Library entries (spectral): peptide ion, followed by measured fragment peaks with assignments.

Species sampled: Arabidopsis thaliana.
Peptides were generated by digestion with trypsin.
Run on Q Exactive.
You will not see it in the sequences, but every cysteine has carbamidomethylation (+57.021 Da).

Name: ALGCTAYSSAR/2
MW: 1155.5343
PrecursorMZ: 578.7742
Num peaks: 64
84.082 10
85.012 4
86.097 71 immonium L/I
91.058 8
92.017 9
97.897 10
101.071 4
110.072 6
129.103 21
133.043 10 immonium C(cam)
136.063 5
136.076 8 immonium Y
138.001 42
147.113 6
156.012 13
157.134 100 a2+
160.043 5
167.056 6
171.113 4 int LG
173.093 4 int TA
175.119 12 y1+
178.054 27
179.049 5
185.129 41 b2+
190.065 4 int GC-CO
198.034 6
210.025 18
212.042 20
216.046 4
218.060 11 int GC
220.004 9
228.098 6
239.095 6
240.015 9
242.150 9 b3+
246.158 4 y2+
259.177 7
280.097 20
282.181 4
285.010 5
287.058 5
299.062 5
301.141 5
331.026 4
332.009 10
333.188 8 y3+
349.035 8
355.070 14
357.067 14
369.184 18 y7-H2O++
374.186 5
401.238 5
403.694 5
420.222 24 y4+
449.196 4 y8-H2O++
548.248 8
561.278 4
583.285 44 y5+
654.321 45 y6+
755.371 56 y7+
806.375 5
863.400 6
915.407 13 y8+
972.423 94 y9+
Confidence: very high

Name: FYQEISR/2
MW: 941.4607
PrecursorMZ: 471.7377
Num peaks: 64
68.659 10
68.665 7
68.669 8
68.672 8
70.066 29
72.082 34
74.061 10
84.045 11 immonium E-H2O
84.081 22
86.097 100 immonium L/I
86.102 7
92.017 10
97.897 11
101.072 16 immonium Q
102.055 5 immonium E
104.017 20
106.013 9
110.072 27
112.088 5 immonium R-NH3
120.081 80 immonium F
120.089 5
127.087 7
129.103 53
130.086 9
136.076 64 immonium Y
143.118 6
147.113 14
157.097 5
160.043 4
166.062 6
173.129 5 int IS-CO
175.091 4
175.119 29 y1+
176.020 5
178.054 23
201.123 6 int IS
210.026 18
212.022 15
212.041 7
223.156 5
228.135 6
234.123 5
241.039 5
251.151 13
258.108 5 int QE
262.151 12 y2+
283.144 52 a2+
307.667 8 y5-H2O++
336.169 8
336.670 16
375.236 10 y3+
393.214 6
433.568 6
434.242 7
457.772 5
504.278 25 y4+
517.309 20
535.276 8
614.328 5 y5-H2O+
615.307 8 y5-NH3+
632.338 45 y5+
672.332 7
688.417 6
795.402 10 y6+
Confidence: very high